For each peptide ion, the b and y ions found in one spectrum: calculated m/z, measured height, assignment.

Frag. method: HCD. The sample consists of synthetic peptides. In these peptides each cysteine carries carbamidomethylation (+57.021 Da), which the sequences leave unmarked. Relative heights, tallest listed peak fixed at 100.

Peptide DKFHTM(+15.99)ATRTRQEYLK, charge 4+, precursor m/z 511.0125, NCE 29
147.113 24 y(1)
244.129 12 b(2)
391.198 6 b(3)
505.265 35 y(12)³⁺
550.951 53 y(13)³⁺
594.618 18 b(14)³⁺
599.974 100 y(14)³⁺
632.312 24 b(15)³⁺
757.393 6 y(12)²⁺

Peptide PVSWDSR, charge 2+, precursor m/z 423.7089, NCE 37
175.119 14 y(1)
197.128 10 b(2)
262.151 100 y(2)
284.160 2 b(3)
377.178 6 y(3)
563.257 4 y(4)
650.289 41 y(5)
749.358 18 y(6)

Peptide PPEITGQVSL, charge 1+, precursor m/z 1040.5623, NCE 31
195.113 11 b(2)
324.155 66 b(3)
437.239 98 b(4)
538.287 54 b(5)
595.309 18 b(6)
723.367 100 b(7)
822.436 98 b(8)
909.468 25 b(9)
943.509 29 y(9)